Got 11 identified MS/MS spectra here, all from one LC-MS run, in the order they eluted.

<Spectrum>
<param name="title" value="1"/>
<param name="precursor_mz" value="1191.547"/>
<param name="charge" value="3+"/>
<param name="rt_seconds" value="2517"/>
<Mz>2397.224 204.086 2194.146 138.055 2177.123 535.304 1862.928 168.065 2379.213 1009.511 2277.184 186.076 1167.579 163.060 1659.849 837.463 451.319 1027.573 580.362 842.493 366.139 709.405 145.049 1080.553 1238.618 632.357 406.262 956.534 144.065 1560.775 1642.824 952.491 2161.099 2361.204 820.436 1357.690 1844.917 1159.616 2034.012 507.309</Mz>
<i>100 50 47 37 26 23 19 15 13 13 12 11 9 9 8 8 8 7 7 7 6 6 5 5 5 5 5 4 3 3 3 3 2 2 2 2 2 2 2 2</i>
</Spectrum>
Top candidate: [TMTpro]-TEPPLN[Glycan:HexNAc2Hex6]ASAGDQEEK[TMTpro]
Estimated probability: 90%
Modifications: a TMTpro tag on the N-terminus, an N-glycan of composition HexNAc2Hex6 on N6 and a TMTpro tag on K15; Share of listed intensity explained: 80%
What each peak is:
* 451.319 = y1
* 580.362 = y2
* 709.405 = y3
* 837.463 = y4
* 952.491 = y5
* 1009.511 = y6
* 1080.553 = y7
* 1167.579 = y8
* 1238.618 = y9
* 1659.849 = y13
* 406.262 = b1
* 535.304 = b2
* 632.357 = b3
* 842.493 = b5
* 956.534 = b6
* 1027.573 = b7
* 1357.690 = b11
* 820.436 = y4-NH3
* 1642.824 = y13-NH3
* 507.309 = a2
* 138.055 = oxonium HexNAc fragment
* 144.065 = oxonium HexNAc fragment
* 168.065 = oxonium HexNAc-2H2O
* 186.076 = oxonium HexNAc-H2O
* 204.086 = oxonium HexNAc
* 366.139 = oxonium HexHexNAc
* 2194.146 = Y0
* 2397.224 = Y1

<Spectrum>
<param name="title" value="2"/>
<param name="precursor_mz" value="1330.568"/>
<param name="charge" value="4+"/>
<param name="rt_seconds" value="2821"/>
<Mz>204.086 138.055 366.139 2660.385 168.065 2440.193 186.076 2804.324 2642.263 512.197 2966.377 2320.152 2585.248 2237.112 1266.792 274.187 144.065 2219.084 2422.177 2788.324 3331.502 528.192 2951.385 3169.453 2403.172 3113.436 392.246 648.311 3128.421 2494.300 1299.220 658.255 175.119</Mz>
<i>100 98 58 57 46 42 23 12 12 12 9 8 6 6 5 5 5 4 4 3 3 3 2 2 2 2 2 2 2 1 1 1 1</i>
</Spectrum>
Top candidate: [TMTpro]-SPQSNGTSGVEQIC[Carbamidomethyl]VDVR, glycosylated (about 3082 Da of glycan, composition uncertain)
Estimated probability: 90%
What each peak is:
* 175.119 = y1
* 274.187 = y2
* 648.311 = y5
* 392.246 = b1
* 138.055 = oxonium HexNAc fragment
* 144.065 = oxonium HexNAc fragment
* 168.065 = oxonium HexNAc-2H2O
* 186.076 = oxonium HexNAc-H2O
* 204.086 = oxonium HexNAc
* 366.139 = oxonium HexHexNAc
* 512.197 = oxonium HexHexNAcFuc
* 528.192 = oxonium Hex2HexNAc
* 2237.112 = Y0
* 2440.193 = Y1

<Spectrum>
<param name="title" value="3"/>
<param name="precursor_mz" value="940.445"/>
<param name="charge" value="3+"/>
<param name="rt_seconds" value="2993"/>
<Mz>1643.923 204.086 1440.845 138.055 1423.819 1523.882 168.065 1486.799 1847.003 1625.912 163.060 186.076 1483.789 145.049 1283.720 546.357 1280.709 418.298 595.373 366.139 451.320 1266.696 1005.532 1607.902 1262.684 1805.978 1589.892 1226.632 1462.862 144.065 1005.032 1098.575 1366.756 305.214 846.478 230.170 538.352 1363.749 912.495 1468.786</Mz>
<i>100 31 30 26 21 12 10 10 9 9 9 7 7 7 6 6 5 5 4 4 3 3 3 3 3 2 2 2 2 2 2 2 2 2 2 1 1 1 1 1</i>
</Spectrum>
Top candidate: [TMTpro]-LQWN[Glycan:HexNAc2Hex6]GSK[TMTpro]
Estimated probability: 90%
Modifications: a TMTpro tag on the N-terminus, an N-glycan of composition HexNAc2Hex6 on N4 and a TMTpro tag on K7; Share of listed intensity explained: 69%
What each peak is:
* 451.320 = y1
* 538.352 = y2
* 595.373 = y3
* 418.298 = b1
* 546.357 = b2
* 846.478 = b4
* 138.055 = oxonium HexNAc fragment
* 144.065 = oxonium HexNAc fragment
* 168.065 = oxonium HexNAc-2H2O
* 186.076 = oxonium HexNAc-H2O
* 204.086 = oxonium HexNAc
* 366.139 = oxonium HexHexNAc
* 1005.032 = Y3++
* 1440.845 = Y0
* 1643.923 = Y1
* 1847.003 = Y2
* 305.214 = whole tag
* 1005.532 = Y3++ isotope

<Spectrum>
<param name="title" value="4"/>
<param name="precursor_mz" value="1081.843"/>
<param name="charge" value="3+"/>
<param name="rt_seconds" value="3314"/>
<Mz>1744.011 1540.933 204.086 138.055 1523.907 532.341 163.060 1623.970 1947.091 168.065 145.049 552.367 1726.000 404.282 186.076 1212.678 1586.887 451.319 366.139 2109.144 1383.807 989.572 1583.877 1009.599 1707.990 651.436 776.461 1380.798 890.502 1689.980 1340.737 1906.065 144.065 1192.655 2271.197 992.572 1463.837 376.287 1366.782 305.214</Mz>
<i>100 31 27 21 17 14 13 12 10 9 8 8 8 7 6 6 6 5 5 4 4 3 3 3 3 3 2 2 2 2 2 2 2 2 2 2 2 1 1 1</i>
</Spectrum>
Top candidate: [TMTpro]-VQPFN[Glycan:HexNAc2Hex8]VTK[TMTpro]
Estimated probability: 90%
Modifications: a TMTpro tag on the N-terminus, an N-glycan of composition HexNAc2Hex8 on N5 and a TMTpro tag on K8; Share of listed intensity explained: 74%
What each peak is:
* 451.319 = y1
* 552.367 = y2
* 651.436 = y3
* 1009.599 = y6
* 404.282 = b1
* 532.341 = b2
* 776.461 = b4
* 890.502 = b5
* 989.572 = b6
* 992.572 = y6-NH3
* 376.287 = a1
* 138.055 = oxonium HexNAc fragment
* 144.065 = oxonium HexNAc fragment
* 168.065 = oxonium HexNAc-2H2O
* 186.076 = oxonium HexNAc-H2O
* 204.086 = oxonium HexNAc
* 366.139 = oxonium HexHexNAc
* 1540.933 = Y0
* 1744.011 = Y1
* 1947.091 = Y2
* 2109.144 = Y3
* 2271.197 = Y4
* 305.214 = whole tag

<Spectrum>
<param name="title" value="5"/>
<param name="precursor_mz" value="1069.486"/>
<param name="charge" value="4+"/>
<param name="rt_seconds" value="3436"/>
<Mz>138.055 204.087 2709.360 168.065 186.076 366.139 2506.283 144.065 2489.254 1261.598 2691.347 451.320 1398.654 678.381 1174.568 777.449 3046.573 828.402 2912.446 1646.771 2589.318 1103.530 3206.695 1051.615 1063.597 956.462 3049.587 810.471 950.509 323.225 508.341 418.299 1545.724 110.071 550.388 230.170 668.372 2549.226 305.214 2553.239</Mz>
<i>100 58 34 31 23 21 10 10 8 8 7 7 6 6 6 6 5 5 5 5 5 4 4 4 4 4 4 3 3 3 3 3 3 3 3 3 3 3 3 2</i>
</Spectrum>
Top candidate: [TMTpro]-GNGTLITFHSAFQC[Carbamidomethyl]C[Carbamidomethyl]GK[TMTpro] with an N-glycan of about 1769 Da, composition not settled
Estimated probability: 90%
What each peak is:
* 451.320 = y1
* 508.341 = y2
* 668.372 = y3
* 828.402 = y4
* 956.462 = y5
* 1103.530 = y6
* 1174.568 = y7
* 1261.598 = y8
* 1398.654 = y9
* 1545.724 = y10
* 1646.771 = y11
* 138.055 = oxonium HexNAc fragment
* 144.065 = oxonium HexNAc fragment
* 168.065 = oxonium HexNAc-2H2O
* 186.076 = oxonium HexNAc-H2O
* 204.087 = oxonium HexNAc
* 366.139 = oxonium HexHexNAc
* 2506.283 = Y0
* 2709.360 = Y1
* 2912.446 = Y2
* 110.071 = imm. H
* 305.214 = whole tag

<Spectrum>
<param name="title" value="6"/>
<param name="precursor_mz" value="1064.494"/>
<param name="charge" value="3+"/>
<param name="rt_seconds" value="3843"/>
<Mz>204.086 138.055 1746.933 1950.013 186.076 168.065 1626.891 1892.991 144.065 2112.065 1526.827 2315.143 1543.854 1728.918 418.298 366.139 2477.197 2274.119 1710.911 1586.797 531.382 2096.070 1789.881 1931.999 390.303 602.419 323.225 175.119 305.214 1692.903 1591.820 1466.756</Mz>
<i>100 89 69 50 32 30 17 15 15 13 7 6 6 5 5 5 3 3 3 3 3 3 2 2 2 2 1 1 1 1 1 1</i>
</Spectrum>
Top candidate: [TMTpro]-IIAFN[Glycan:HexNAc5Hex3Fuc1]NSGTFR
Estimated probability: 90%
Modifications: a TMTpro tag on the N-terminus and an N-glycan of composition HexNAc5Hex3Fuc1 on N5; Share of listed intensity explained: 89%
What each peak is:
* 175.119 = y1
* 418.298 = b1
* 531.382 = b2
* 602.419 = b3
* 390.303 = a1
* 138.055 = oxonium HexNAc fragment
* 144.065 = oxonium HexNAc fragment
* 168.065 = oxonium HexNAc-2H2O
* 186.076 = oxonium HexNAc-H2O
* 204.086 = oxonium HexNAc
* 366.139 = oxonium HexHexNAc
* 1543.854 = Y0
* 1746.933 = Y1
* 1892.991 = Y1+Fuc
* 1950.013 = Y2
* 2096.070 = Y2+Fuc
* 2112.065 = Y3
* 2274.119 = Y4
* 305.214 = whole tag

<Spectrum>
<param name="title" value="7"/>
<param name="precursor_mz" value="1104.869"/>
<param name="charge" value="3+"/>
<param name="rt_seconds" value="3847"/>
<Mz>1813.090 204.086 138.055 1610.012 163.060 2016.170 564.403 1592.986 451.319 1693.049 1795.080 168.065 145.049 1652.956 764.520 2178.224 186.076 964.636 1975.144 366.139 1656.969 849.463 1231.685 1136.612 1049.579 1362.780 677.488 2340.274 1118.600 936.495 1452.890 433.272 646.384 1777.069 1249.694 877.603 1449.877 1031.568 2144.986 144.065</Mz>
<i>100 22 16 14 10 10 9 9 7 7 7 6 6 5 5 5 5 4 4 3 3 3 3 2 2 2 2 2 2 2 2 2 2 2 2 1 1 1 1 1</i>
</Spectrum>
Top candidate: [TMTpro]-QN[Glycan:HexNAc2Hex8]VSLSILK[TMTpro]
Estimated probability: 90%
Modifications: a TMTpro tag on the N-terminus, an N-glycan of composition HexNAc2Hex8 on N2 and a TMTpro tag on K9; Share of listed intensity explained: 74%
What each peak is:
* 451.319 = y1
* 564.403 = y2
* 677.488 = y3
* 764.520 = y4
* 877.603 = y5
* 964.636 = y6
* 433.272 = b1
* 646.384 = b3
* 138.055 = oxonium HexNAc fragment
* 144.065 = oxonium HexNAc fragment
* 168.065 = oxonium HexNAc-2H2O
* 186.076 = oxonium HexNAc-H2O
* 204.086 = oxonium HexNAc
* 366.139 = oxonium HexHexNAc
* 1610.012 = Y0
* 1813.090 = Y1
* 2016.170 = Y2
* 2178.224 = Y3
* 2340.274 = Y4

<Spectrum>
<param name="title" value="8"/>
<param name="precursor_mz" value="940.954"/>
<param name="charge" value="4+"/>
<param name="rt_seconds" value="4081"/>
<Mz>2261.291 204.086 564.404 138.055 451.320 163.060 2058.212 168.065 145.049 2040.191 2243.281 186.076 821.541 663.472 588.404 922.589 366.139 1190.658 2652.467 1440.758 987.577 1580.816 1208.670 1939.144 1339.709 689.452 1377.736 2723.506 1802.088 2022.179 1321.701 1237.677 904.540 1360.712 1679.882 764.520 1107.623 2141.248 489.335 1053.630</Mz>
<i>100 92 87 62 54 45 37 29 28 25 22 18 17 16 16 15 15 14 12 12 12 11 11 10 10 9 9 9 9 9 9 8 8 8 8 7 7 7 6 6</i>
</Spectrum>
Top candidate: [TMTpro]-LAVTN[Glycan:HexNAc2Hex8]TTMTGTVLK[TMTpro]
Estimated probability: 90%
Modifications: a TMTpro tag on the N-terminus, an N-glycan of composition HexNAc2Hex8 on N5 and a TMTpro tag on K14; Share of listed intensity explained: 70%
What each peak is:
* 451.320 = y1
* 564.404 = y2
* 663.472 = y3
* 764.520 = y4
* 821.541 = y5
* 922.589 = y6
* 1053.630 = y7
* 489.335 = b2
* 588.404 = b3
* 689.452 = b4
* 904.540 = b6
* 1237.677 = b9
* 987.577 = b7-H2O
* 1377.736 = b11-H2O
* 138.055 = oxonium HexNAc fragment
* 168.065 = oxonium HexNAc-2H2O
* 186.076 = oxonium HexNAc-H2O
* 204.086 = oxonium HexNAc
* 366.139 = oxonium HexHexNAc
* 2058.212 = Y0
* 2261.291 = Y1

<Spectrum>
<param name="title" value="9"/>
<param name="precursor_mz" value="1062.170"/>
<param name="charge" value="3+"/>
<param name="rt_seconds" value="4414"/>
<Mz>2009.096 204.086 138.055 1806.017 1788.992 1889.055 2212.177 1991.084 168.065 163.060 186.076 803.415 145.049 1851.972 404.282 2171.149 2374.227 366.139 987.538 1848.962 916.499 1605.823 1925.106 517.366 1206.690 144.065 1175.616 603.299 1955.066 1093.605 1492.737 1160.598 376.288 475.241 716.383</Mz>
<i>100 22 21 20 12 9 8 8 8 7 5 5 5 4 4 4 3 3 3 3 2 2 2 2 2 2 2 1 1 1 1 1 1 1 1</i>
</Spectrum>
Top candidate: [TMTpro]-VLN[Glycan:HexNAc2Hex6]STAISLQWNR
Estimated probability: 90%
Modifications: a TMTpro tag on the N-terminus and an N-glycan of composition HexNAc2Hex6 on N3; Share of listed intensity explained: 78%
What each peak is:
* 475.241 = y3
* 603.299 = y4
* 716.383 = y5
* 803.415 = y6
* 916.499 = y7
* 987.538 = y8
* 1175.616 = y10
* 404.282 = b1
* 517.366 = b2
* 376.288 = a1
* 138.055 = oxonium HexNAc fragment
* 144.065 = oxonium HexNAc fragment
* 168.065 = oxonium HexNAc-2H2O
* 186.076 = oxonium HexNAc-H2O
* 204.086 = oxonium HexNAc
* 366.139 = oxonium HexHexNAc
* 1806.017 = Y0
* 2009.096 = Y1
* 2212.177 = Y2
* 2374.227 = Y3

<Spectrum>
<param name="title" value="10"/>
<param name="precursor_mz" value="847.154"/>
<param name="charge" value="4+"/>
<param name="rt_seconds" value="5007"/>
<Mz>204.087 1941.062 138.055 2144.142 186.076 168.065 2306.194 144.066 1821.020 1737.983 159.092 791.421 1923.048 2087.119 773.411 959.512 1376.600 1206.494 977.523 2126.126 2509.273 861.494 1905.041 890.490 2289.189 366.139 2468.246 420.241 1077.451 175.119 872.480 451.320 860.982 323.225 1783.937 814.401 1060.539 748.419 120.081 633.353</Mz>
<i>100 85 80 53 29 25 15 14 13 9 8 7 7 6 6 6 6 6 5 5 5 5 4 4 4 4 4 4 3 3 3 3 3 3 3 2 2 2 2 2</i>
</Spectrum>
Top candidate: [TMTpro]-DITNLIN[Glycan:HexNAc5Hex3Fuc1]NTFIR
Estimated probability: 90%
Modifications: a TMTpro tag on the N-terminus and an N-glycan of composition HexNAc5Hex3Fuc1 on N7; Share of listed intensity explained: 80%
What each peak is:
* 175.119 = y1
* 420.241 = b1
* 748.419 = b4
* 861.494 = b5
* 138.055 = oxonium HexNAc fragment
* 144.066 = oxonium HexNAc fragment
* 168.065 = oxonium HexNAc-2H2O
* 186.076 = oxonium HexNAc-H2O
* 204.087 = oxonium HexNAc
* 366.139 = oxonium HexHexNAc
* 1737.983 = Y0
* 1941.062 = Y1
* 2087.119 = Y1+Fuc
* 2144.142 = Y2
* 2306.194 = Y3
* 2468.246 = Y4
* 120.081 = imm. F

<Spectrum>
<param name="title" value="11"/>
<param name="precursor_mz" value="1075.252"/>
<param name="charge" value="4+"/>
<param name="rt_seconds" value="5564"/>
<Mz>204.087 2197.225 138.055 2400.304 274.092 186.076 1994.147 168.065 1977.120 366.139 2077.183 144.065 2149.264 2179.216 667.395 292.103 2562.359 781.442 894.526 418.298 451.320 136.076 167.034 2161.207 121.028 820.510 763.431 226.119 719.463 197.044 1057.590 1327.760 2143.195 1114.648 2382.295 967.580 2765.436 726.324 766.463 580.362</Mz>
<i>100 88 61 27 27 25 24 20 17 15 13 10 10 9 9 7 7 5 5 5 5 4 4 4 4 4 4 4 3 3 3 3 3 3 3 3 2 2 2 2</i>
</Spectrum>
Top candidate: [TMTpro]-ISTLTFFN[Glycan:HexNAc6Hex4Fuc1NeuAc1]VSEK[TMTpro]
Estimated probability: 90%
Modifications: a TMTpro tag on the N-terminus, an N-glycan of composition HexNAc6Hex4Fuc1NeuAc1 on N8 and a TMTpro tag on K12; Share of listed intensity explained: 82%
What each peak is:
* 451.320 = y1
* 580.362 = y2
* 667.395 = y3
* 766.463 = y4
* 418.298 = b1
* 719.463 = b4
* 820.510 = b5
* 967.580 = b6
* 1114.648 = b7
* 1327.760 = b9
* 138.055 = oxonium HexNAc fragment
* 144.065 = oxonium HexNAc fragment
* 168.065 = oxonium HexNAc-2H2O
* 186.076 = oxonium HexNAc-H2O
* 204.087 = oxonium HexNAc
* 274.092 = oxonium NeuAc-H2O
* 292.103 = oxonium NeuAc
* 366.139 = oxonium HexHexNAc
* 1994.147 = Y0
* 2197.225 = Y1
* 2400.304 = Y2
* 2562.359 = Y3

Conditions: Sample origin: Rattus norvegicus. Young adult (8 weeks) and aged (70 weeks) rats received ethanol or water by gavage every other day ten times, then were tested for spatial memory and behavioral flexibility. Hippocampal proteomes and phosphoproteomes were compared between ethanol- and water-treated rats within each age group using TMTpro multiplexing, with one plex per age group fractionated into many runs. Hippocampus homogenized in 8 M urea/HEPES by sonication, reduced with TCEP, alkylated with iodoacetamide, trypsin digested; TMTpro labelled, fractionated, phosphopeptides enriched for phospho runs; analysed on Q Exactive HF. Experimental condition: material: hippocampus; time: aged (70 weeks old at start); tmt mix: ethanol gavage and water gavage rats; fraction: 11. Protease for the digest: trypsin. Instrument used: Q Exactive HF.